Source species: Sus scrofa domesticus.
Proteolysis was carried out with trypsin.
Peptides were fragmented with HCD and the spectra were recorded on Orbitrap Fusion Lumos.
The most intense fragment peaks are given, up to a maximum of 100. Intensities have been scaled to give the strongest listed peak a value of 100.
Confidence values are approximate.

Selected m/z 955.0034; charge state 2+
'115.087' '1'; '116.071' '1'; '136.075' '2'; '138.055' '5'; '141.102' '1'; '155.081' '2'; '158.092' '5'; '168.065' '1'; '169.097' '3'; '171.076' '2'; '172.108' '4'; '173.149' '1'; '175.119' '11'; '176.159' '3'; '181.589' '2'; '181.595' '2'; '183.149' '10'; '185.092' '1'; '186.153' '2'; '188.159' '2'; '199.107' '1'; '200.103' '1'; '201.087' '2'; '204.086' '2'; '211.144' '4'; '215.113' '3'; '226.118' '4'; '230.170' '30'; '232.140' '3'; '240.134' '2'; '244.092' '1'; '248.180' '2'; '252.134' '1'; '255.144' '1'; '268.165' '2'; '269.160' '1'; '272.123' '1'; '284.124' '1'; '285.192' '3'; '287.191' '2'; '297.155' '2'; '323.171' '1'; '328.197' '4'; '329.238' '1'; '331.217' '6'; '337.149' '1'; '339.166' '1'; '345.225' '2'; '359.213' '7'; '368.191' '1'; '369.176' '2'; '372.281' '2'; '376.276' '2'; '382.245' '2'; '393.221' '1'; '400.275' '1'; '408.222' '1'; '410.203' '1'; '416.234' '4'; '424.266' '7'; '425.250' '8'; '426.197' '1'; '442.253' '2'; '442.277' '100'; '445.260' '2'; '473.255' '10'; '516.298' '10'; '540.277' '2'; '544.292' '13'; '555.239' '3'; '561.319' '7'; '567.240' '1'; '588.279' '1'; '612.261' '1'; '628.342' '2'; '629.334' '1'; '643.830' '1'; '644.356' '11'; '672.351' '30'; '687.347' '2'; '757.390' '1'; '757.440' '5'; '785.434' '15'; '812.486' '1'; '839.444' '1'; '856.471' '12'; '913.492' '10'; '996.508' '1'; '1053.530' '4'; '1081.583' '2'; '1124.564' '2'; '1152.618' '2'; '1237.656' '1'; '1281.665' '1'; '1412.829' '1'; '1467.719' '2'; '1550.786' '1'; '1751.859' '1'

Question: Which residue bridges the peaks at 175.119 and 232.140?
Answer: Peak-to-peak difference 57.021; matches glycine (G), residue mass 57.021.

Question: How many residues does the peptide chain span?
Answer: 18 residues in total.

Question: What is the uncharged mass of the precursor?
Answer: 1907.992 Da = 2 × (m/z − 1.00728).

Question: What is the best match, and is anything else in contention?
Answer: (tmt)-EGGAQLAGPAAEADPLGR
Match confidence: secure

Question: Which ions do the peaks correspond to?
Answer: 442.277 (y4), 672.351 (b5), 230.170 (cleaved tag), 785.434 (b6), 544.292 (b4), 856.471 (b7), 175.119 (y1), 644.356 (a5), 913.492 (b8), 183.149 (int PL-CO), 473.255 (b3), 516.298 (a4), 425.250 (y4-NH3), 424.266 (y4-H2O), 359.213 (b1), 331.217 (a1), 757.440 (a6), 158.092 (y1-NH3), 416.234 (b2), 328.197 (y3-NH3), 172.108 (int AQ-CO), 1053.530 (y11), 211.144 (int PL), 226.118 (int AGP), 232.140 (y2), 215.113 (y2-NH3), 555.239 (int PAAEAD), 169.097 (int PA), 369.176 (int PAAE), 628.342 (y6), 445.260 (a3), 1124.564 (y12), 1081.583 (b10), 345.225 (y3), 1152.618 (b11), 1467.719 (b14), 201.087 (int AE), 540.277 (y5-NH3), 155.081 (int GP), 268.165 (int PLG), 297.155 (int AGPA), 240.134 (int PAA), 996.508 (y10), 200.103 (int AQ), 141.102 (int PA-CO), 1237.656 (y13), 757.390 (y7), 272.123 (int AAE), 839.444 (b7-NH3), 284.124 (int ADP), 1550.786 (y17), 1281.665 (b12)

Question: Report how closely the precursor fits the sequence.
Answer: From the calculated m/z, 955.0025, an error of +1.0 ppm follows.

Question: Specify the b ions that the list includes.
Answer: b1, b2, b3, b4, b5, b6, b7, b8, b10, b11, b12 and b14.

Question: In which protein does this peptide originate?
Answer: E3 ubiquitin-protein ligase RNF114 (RNF114, Q6J1I8), residues 9 to 26; it is shared, with other genes numbering 4.

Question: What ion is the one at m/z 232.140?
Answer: The signal at m/z 232.140 is annotated y2: the last 2 residues (GR), charge 1+.